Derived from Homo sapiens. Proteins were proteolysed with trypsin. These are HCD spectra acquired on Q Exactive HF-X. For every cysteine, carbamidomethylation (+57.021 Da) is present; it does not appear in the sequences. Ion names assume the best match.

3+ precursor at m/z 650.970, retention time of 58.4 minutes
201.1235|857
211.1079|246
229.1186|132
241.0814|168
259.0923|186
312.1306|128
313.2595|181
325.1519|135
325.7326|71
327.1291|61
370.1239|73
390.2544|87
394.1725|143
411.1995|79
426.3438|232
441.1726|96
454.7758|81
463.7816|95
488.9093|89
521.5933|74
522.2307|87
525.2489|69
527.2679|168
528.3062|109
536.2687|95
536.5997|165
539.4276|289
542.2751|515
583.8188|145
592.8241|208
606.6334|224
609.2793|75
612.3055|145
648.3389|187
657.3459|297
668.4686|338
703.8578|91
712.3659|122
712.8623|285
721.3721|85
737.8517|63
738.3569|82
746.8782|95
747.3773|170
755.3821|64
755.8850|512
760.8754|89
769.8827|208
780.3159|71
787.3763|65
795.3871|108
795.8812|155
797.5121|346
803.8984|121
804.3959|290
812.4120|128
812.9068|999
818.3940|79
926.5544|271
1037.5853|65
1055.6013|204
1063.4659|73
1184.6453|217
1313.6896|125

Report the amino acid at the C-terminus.
K, that is, lysine.

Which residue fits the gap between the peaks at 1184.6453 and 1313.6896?
The gap comes to 129.0443. The residue that fits is glutamate (E), residue mass 129.0426.

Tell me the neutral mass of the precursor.
1949.888 Da, where the mass equals 3 times (m/z − 1.00728).

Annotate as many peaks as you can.
812.9068 y13-H3PO4++, 201.1235 a2, 755.8850 y12-H3PO4++, 797.5121 y6, 668.4686 y5, 657.3459 y10++, 539.4276 y4, 712.8623 y11-NH3++, 926.5544 y7, 211.1079 b2-H2O, 426.3438 y3, 1184.6453 y9, 592.8241 y9++, 1055.6013 y8, 648.3389 y10-H2O++, 259.0923 internal EE, 313.2595 y2, 241.0814 internal EE-H2O, 583.8188 y9-H2O++, 325.1519 b3-H2O, 229.1186 b2, 1313.6896 y10, 712.3659 y11-H2O++, 528.3062 y8++, 463.7816 y7++, 390.2544 y6-H2O++, 721.3721 y11++, 454.7758 y7-H2O++, 325.7326 y5-H2O++, 1037.5853 y8-H2O

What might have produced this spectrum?
EVNS(+79.97)QEEEEEELLR(+6.02)K(+4.03) [secure]

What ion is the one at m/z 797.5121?
The ion observed at m/z 797.5121 is y6. It represents the last 6 residues (EELLRK), charge 1+.

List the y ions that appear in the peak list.
y2, y3, y4, y5, y6, y7, y8, y9, y10 and y11.